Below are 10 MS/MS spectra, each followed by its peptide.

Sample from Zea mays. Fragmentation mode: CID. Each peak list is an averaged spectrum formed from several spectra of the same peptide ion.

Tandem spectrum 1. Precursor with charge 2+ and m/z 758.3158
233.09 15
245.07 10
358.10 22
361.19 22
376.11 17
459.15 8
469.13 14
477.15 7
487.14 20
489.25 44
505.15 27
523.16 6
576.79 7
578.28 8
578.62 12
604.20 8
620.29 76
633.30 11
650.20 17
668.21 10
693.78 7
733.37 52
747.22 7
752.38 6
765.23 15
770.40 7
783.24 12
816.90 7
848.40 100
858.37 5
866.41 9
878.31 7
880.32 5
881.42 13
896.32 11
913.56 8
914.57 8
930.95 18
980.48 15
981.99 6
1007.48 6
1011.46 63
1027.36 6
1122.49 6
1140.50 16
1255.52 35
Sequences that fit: {"EMDEYDLMQWR": "very high, 99%"}
Modified residues: none; Explained intensity: 77%
Fragment ions:
mz,ion
233.09,a2
245.07,int DE
358.10,b3-H2O
361.19,y2
376.11,b3
477.15,a4
487.14,b4-H2O
489.25,y3
505.15,b4
523.16,int DEYD
620.29,y4
650.20,b5-H2O
668.21,b5
693.78,y10^2
733.37,y5
765.23,b6-H2O
783.24,b6
848.40,y6
878.31,b7-H2O
896.32,b7
1011.46,y7
1027.36,b8
1122.49,y8-H2O
1140.50,y8
1255.52,y9

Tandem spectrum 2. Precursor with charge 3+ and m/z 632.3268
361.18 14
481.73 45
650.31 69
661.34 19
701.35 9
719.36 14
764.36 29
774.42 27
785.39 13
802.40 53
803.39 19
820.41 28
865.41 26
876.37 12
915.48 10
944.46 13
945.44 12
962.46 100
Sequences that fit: {"FVNASTVTIPTNPSSGFR": "high, 90%"}
Modified residues: none; Explained intensity: 81%
Fragment ions:
mz,ion
361.18,b3
481.73,y9^2
650.31,y6
701.35,b7-H2O
719.36,b7
764.36,y7
802.40,b8-H2O
803.39,b8-NH3
820.41,b8
865.41,y8
915.48,b9-H2O
962.46,y9

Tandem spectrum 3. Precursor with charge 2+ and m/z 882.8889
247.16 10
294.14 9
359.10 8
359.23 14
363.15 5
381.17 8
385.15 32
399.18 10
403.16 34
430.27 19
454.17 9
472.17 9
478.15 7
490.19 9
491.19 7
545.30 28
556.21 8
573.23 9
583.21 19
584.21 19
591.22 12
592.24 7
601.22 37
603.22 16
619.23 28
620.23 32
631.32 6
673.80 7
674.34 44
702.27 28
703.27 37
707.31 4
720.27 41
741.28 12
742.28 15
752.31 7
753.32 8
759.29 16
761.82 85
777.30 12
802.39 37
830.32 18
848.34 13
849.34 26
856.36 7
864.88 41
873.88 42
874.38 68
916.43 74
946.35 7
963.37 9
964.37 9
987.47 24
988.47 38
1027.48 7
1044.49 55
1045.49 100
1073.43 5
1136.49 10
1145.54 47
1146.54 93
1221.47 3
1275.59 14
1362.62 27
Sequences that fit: {"ELC(+57.02)SETGAN(+0.98)QEDALAR": "very high, 99%"}
Modified residues: carbamidomethylation on C3 and deamidation on N9; Explained intensity: 63%
Fragment ions:
mz,ion
359.23,y3
385.15,b3-H2O
403.16,b3
430.27,y4
472.17,b4-H2O
478.15,int C(+57.02)SET
490.19,b4
545.30,y5
601.22,b5-H2O
619.23,b5
674.34,y6
702.27,b6-H2O
720.27,b6
753.32,y14-NH3^2
759.29,b7-H2O
761.82,y14^2
777.30,b7
802.39,y7
830.32,b8-H2O
848.34,b8
873.88,parent-H2O^2
874.38,parent-NH3^2
946.35,b9-NH3
963.37,b9
964.37,b9+i
988.47,y9
1027.48,y10-H2O
1045.49,y10
1073.43,b10-H2O
1146.54,y11
1275.59,y12
1362.62,y13

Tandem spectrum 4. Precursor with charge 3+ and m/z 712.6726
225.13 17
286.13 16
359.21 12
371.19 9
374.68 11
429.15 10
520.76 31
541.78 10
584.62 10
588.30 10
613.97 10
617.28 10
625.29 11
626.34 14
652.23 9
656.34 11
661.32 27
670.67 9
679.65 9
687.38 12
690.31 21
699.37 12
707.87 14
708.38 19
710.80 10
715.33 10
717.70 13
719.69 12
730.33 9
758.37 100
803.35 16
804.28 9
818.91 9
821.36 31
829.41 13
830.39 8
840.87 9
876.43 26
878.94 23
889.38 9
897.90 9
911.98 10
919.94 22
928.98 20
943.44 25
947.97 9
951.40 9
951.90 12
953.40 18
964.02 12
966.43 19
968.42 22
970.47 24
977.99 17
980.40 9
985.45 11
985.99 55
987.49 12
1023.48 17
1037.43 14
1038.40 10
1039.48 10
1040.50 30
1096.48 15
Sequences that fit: {"ELVDYGGSFQPNAPPPYER": "very high, 99%"}
Modified residues: none; Explained intensity: 31%
Fragment ions:
mz,ion
520.76,y9^2
661.32,y5
758.37,y6
803.35,b8-H2O
821.36,b8
829.41,y7
889.38,y16-NH3^2
897.90,y16^2
968.42,b9
1023.48,y9-NH3
1040.50,y9
1096.48,b10

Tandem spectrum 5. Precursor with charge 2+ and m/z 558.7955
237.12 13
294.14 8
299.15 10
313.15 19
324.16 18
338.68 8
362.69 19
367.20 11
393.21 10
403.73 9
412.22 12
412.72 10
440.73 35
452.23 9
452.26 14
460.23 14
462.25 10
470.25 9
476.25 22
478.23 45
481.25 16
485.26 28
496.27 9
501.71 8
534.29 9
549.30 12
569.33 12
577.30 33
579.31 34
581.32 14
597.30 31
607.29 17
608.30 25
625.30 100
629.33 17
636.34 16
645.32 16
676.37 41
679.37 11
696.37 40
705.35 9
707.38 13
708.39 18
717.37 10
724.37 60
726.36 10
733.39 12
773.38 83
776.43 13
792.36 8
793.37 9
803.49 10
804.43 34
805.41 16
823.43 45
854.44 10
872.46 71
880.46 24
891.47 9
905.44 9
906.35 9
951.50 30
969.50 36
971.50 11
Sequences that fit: {"FPVGSHVVGAF": "very high, 99%"}
Modified residues: none; Explained intensity: 63%
Fragment ions:
mz,ion
237.12,y2
294.14,y3
313.15,b6^2
324.16,int SHV
362.69,b7^2
393.21,y4
412.22,b8^2
412.72,b8^2+i
440.73,b9^2
476.25,b10^2
478.23,int PVGSH
485.26,y10^2
577.30,int PVGSHV
597.30,a6
607.29,b6-H2O
625.30,b6
629.33,y6
696.37,a7
724.37,b7
773.38,y8
805.41,b8-H2O
823.43,b8
854.44,y9-H2O
872.46,y9
880.46,b9
951.50,b10
969.50,y10

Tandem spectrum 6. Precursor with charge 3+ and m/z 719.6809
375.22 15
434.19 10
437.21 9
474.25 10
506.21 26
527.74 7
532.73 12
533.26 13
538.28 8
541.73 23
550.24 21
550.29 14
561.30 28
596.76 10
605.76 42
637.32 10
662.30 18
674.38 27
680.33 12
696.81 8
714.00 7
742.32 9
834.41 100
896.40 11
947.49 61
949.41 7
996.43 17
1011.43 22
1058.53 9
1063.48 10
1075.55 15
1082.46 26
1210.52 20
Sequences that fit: {"EGHLLSGSDDAQIC(+57.02)LWDIK": "very high, 98%"}
Modified residues: carbamidomethylation on C14; Explained intensity: 85%
Fragment ions:
mz,ion
375.22,y3
437.21,b4
474.25,y7^2
506.21,b10^2
532.73,b11-H2O^2
538.28,y8^2
541.73,b11^2
550.29,b5
561.30,y4
596.76,b12-H2O^2
605.76,b12^2
637.32,b6
662.30,b13^2
674.38,y5
714.00,parent-NH3^3
742.32,b14^2
834.41,y6
896.40,b9
947.49,y7
949.41,b17^2
1011.43,b10
1058.53,y8-NH3
1075.55,y8
1082.46,b11
1210.52,b12

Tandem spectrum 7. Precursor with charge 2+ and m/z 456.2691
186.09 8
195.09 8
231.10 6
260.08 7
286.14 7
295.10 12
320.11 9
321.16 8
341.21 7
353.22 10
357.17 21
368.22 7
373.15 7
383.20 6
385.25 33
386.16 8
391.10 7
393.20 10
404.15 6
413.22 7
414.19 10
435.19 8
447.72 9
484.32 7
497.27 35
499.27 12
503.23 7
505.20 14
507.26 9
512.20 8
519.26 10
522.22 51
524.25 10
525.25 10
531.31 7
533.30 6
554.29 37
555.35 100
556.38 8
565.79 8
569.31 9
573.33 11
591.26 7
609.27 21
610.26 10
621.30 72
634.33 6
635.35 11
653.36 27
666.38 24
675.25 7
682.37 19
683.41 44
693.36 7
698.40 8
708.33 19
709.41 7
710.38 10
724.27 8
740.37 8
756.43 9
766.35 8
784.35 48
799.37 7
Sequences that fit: {"EVQVAPIR": "high, 90%"}
Modified residues: none; Explained intensity: 24%
Fragment ions:
mz,ion
357.17,b3
368.22,y3-NH3
385.25,y3
555.35,y5
666.38,y6-NH3
683.41,y6

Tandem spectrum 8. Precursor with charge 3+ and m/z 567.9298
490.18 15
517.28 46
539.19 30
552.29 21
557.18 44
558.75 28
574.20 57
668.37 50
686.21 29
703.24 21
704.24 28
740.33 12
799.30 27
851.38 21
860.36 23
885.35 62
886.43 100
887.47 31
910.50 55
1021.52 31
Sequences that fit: {"ENNSEEISMVPSHTK": "high, 90%"}
Modified residues: none; Explained intensity: 59%
Fragment ions:
mz,ion
552.29,y5-NH3
557.18,b5-NH3
574.20,b5
668.37,y6
686.21,b6-NH3
703.24,b6
799.30,b7-NH3
851.38,parent^2
885.35,b8-H2O
886.43,y8

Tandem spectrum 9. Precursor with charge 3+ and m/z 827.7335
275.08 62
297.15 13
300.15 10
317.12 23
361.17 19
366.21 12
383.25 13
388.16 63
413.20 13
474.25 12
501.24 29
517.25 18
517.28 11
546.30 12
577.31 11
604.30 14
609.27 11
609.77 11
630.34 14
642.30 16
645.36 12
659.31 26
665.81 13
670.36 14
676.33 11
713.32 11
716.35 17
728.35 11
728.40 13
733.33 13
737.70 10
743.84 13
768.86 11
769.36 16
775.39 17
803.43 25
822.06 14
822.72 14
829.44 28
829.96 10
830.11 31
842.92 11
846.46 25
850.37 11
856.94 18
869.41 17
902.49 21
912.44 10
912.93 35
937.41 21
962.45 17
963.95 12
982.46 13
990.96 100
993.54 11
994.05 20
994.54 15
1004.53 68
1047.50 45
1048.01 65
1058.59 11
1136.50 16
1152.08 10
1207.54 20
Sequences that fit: {"GGC(+57.02)IIGTSSLASAVAGAASHAYTC(+57.02)AK": "high, 90%"}
Modified residues: carbamidomethylation on C3 and carbamidomethylation on C24; Explained intensity: 38%
Fragment ions:
mz,ion
275.08,b3
388.16,b4
501.24,b5
659.31,b7
713.32,y6
850.37,y7
937.41,y8
962.45,y20^2
982.46,y21-NH3^2
990.96,y21^2
1047.50,y22^2
1048.01,y22^2+i
1136.50,y11
1207.54,y12

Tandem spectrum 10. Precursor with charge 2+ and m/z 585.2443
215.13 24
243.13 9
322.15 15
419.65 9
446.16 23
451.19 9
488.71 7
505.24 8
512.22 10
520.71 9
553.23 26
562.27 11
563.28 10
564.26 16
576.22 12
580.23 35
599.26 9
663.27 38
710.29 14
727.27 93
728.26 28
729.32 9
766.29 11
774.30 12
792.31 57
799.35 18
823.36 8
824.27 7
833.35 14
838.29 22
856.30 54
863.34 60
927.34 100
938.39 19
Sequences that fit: {"ELAEM(+15.99)EEM(+15.99)R": "very high, 99%"}
Modified residues: oxidation on M5 and oxidation on M8; Explained intensity: 75%
Fragment ions:
mz,ion
215.13,a2
243.13,b2
322.15,y2
419.65,y6-H2O^2
451.19,y3
488.71,y8-CH4SO^2
520.71,y8^2
553.23,parent-CH4SO^2
576.22,parent-H2O^2
580.23,y4
663.27,y5-CH4SO
727.27,y5
728.26,y5+i
792.31,y6-CH4SO
838.29,y6-H2O
856.30,y6
863.34,y7-CH4SO
927.34,y7